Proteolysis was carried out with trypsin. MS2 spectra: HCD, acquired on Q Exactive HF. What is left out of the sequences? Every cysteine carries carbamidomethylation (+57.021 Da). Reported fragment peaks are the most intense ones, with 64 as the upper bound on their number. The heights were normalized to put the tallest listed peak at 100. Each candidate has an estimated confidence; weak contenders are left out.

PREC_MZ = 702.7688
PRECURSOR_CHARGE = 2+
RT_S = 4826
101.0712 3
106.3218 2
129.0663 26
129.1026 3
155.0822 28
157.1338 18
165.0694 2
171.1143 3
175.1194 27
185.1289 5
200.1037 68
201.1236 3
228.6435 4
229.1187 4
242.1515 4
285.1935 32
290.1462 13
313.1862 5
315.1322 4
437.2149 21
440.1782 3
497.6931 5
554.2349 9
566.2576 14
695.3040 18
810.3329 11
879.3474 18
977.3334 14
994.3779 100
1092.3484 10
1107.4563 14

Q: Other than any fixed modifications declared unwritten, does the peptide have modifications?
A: Yes (phosphorylation on S6).

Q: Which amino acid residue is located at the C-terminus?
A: R, arginine.

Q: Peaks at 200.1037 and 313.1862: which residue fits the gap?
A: Observed difference: 113.0825. Matching residue: leucine or isoleucine (L/I). Residue mass: 113.0841.

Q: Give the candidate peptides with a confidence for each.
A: AGALDS(ph)DEEFDR
Assignment confidence: confident
Close rivals: none close

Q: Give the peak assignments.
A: 101.0712 a2 | 129.0663 b2 | 157.1338 AL-CO internal | 175.1194 y1 | 185.1289 AL internal | 200.1037 b3 | 201.1236 LD-CO internal | 229.1187 LD internal | 242.1515 GAL internal | 285.1935 a4 | 290.1462 y2 | 313.1862 b4 | 437.2149 y3 | 440.1782 y7-H3PO4++ | 497.6931 y8-H3PO4++ | 554.2349 y9-H3PO4++ | 566.2576 y4 | 695.3040 y5 | 810.3329 y6 | 879.3474 y7-H3PO4 | 977.3334 y7 | 994.3779 y8-H3PO4 | 1092.3484 y8 | 1107.4563 y9-H3PO4